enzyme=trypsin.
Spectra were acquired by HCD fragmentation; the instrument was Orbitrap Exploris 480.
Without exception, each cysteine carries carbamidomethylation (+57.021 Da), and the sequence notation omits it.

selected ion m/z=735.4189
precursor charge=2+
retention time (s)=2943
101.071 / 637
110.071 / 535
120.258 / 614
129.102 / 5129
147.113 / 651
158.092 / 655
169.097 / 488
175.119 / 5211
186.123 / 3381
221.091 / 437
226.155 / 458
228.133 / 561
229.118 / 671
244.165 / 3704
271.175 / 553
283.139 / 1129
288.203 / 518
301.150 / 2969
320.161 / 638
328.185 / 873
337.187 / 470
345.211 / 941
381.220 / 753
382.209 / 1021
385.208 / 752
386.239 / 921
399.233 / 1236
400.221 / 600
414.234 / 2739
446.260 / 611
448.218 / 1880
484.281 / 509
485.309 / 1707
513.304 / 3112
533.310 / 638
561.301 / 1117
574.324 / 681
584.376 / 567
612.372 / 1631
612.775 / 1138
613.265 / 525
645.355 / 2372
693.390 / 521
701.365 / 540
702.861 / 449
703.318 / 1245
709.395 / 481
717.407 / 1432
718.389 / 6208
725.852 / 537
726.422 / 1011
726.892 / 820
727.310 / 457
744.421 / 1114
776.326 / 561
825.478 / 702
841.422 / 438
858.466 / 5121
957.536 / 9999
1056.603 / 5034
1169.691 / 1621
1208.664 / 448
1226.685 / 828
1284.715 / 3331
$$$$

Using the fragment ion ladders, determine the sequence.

Precursor m/z = 735.4189, charge = 2+, neutral mass = 1468.823 Da.

From a start of water plus a proton (19.018), the y ions read from the C-terminal end:
y1 147.113: +128.095 = K
y2 244.165: +97.052 = P
y3 345.211: +101.046 = T
y4 446.260: +101.049 = T
y5 574.324: +128.064 = Q
y6 645.355: +71.031 = A
y7 744.421: +99.066 = V
y8 858.466: +114.045 = N
y9 957.536: +99.070 = V
y10 1056.603: +99.067 = V
y11 1169.691: +113.088 = L/I
y12 1284.715: +115.024 = D
Remainder from the last y ion to MH+: 185.12 = a gap that may be G + K (this step gives no order)

b fragments, read from the N-terminus, starting with one proton (1.007):
b2 186.123: +185.116 = a gap that may be G + K (this step gives no order)
b3 301.150: +115.027 = D
b4 414.234: +113.084 = L/I
b5 513.304: +99.070 = V
b6 612.372: +99.068 = V
b8 825.478: +213.106 = a gap that may be G + R, or N + V (this step gives no order)

Sequence with mass gaps: [gap 185.116]DLVVNVAQTTPK. I and L are not distinguished.

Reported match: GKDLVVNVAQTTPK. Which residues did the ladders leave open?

185.116 Da is GK, whose residues add up to 185.116.
Total: 1468.825 Da calculated, 1468.823 Da from the precursor.

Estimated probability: 0.99
Marked peaks: 147.113 [y1] | 244.165 [y2] | 345.211 [y3] | 446.260 [y4] | 574.324 [y5] | 645.355 [y6] | 744.421 [y7] | 858.466 [y8] | 957.536 [y9] | 1056.603 [y10] | 1169.691 [y11] | 1284.715 [y12] | 186.123 [b2] | 301.150 [b3] | 414.234 [b4] | 513.304 [b5] | 612.372 [b6] | 825.478 [b8] | 129.102 [y1-H2O] | 226.155 [y2-H2O] | 328.185 [y3-NH3] | 169.097 [b2-NH3] | 283.139 [b3-H2O] | 1208.664 [b12-H2O] | 386.239 [a4] | 485.309 [a5] | 584.376 [a6] | 229.118 [internal DL] | 400.221 [internal VAQT] | 101.071 [Q immonium]